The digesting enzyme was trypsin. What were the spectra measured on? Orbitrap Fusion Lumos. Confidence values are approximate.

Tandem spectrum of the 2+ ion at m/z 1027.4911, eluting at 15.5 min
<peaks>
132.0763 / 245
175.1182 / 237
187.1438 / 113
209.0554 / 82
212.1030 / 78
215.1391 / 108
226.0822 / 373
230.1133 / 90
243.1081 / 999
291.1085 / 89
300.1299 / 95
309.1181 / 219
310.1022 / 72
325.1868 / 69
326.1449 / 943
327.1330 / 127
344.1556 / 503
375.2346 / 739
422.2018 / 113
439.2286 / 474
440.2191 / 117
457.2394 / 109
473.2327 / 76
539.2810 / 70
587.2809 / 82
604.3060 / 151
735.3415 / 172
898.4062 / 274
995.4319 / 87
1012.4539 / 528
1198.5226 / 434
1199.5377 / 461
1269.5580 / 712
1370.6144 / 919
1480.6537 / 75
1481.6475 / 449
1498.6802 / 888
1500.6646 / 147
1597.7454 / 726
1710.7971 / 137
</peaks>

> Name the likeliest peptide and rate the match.
NQTLVQTAWNYMNDSLR
Estimated probability: 0.99

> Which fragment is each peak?
y1 175.1182
int. TL-CO 187.1438
int. QT-H2O 212.1030
int. TL 215.1391
b2-NH3 226.0822
int. QT 230.1133
b2 243.1081
b3-H2O 326.1449
b3-NH3 327.1330
b3 344.1556
y3 375.2346
b4-H2O 439.2286
b4-NH3 440.2191
b4 457.2394
y4-NH3 473.2327
b5-NH3 539.2810
y5-NH3 587.2809
y5 604.3060
y6 735.3415
y7 898.4062
y8-NH3 995.4319
y8 1012.4539
y9 1198.5226
y10 1269.5580
y11 1370.6144
y12-H2O 1480.6537
y12-NH3 1481.6475
y12 1498.6802
y13 1597.7454
y14 1710.7971

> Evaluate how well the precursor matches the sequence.
With a calculated m/z of 1027.4916, the error comes to -0.5 ppm.

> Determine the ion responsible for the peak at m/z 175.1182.
For m/z 175.1182, the assignment is y1: the last residue (R), charge 1+.

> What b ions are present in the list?
b2, b3 and b4.

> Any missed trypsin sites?
Zero.